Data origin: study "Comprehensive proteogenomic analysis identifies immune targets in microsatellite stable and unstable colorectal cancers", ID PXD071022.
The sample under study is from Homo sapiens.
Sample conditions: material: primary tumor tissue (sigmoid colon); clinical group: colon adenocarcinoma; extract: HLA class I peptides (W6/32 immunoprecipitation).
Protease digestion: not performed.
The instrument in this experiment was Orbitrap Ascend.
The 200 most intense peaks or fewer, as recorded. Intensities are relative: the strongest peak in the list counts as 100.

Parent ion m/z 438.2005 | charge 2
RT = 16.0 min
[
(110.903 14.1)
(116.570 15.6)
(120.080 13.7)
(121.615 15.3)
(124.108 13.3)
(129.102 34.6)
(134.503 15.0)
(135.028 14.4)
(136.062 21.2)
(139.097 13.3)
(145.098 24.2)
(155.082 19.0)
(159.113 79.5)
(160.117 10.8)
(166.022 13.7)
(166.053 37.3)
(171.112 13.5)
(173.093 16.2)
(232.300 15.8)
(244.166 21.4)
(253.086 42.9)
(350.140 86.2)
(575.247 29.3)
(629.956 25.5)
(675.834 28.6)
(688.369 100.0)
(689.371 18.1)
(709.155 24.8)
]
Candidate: TAQPGAPSM[+15.9949] [confident, 99%]
Calculated monoisotopic mass: 874.3855 Da | Bond coverage: 5 of 8 | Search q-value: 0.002 | Protein: Mediator of RNA polymerase II transcription subunit 25 (MED25, Q71SY5) | Observed mass: 874.386 Da
Explained peaks:
y3	350.140
y2	253.086
y1	166.053
y6	575.247
a2	145.098
b2-H2O	155.082
b2	173.093